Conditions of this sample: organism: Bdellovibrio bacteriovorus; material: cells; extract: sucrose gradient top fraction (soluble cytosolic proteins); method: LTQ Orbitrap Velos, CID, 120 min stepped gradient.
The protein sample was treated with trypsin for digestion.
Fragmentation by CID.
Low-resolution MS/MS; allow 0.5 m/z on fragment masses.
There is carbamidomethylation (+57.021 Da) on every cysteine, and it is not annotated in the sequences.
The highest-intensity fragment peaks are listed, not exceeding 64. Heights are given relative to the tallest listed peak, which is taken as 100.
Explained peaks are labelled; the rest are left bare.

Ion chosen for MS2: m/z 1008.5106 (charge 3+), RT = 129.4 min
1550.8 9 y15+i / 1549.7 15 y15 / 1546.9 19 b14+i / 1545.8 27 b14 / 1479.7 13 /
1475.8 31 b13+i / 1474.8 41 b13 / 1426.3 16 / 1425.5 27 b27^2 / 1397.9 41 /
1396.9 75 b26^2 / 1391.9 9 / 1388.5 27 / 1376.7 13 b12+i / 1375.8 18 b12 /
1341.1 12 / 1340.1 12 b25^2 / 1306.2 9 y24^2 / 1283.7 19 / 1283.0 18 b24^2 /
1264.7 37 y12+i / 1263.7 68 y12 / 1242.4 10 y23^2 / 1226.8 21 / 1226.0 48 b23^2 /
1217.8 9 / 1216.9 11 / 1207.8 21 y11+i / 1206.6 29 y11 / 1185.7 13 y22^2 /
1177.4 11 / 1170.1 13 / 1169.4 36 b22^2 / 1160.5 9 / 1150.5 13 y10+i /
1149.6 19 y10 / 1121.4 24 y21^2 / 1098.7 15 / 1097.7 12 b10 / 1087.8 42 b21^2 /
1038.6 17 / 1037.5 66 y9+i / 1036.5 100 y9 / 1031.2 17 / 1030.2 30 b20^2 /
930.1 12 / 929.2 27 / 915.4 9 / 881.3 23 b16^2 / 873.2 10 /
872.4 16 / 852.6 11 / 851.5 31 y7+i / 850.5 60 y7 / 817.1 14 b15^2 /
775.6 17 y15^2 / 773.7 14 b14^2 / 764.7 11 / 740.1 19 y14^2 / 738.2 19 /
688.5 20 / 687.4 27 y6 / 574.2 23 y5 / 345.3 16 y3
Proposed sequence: AILDQLEGTRDYVASQGGLADYINDIGR
P(correct): 99%
PTMs: none
Formula: C130H207N37O46
Error: +3.4 ppm
Matched intensity: 74%
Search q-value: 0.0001
Source protein: Methyl-accepting chemotaxis protein (trg, Q6MJZ4)
Location: 46-73
Taxon: Bdellovibrio bacteriovorus
Precursor neutral mass: 3022.510 Da
Stretches of unproven order: A1-D4, G8-R10, D11-Y12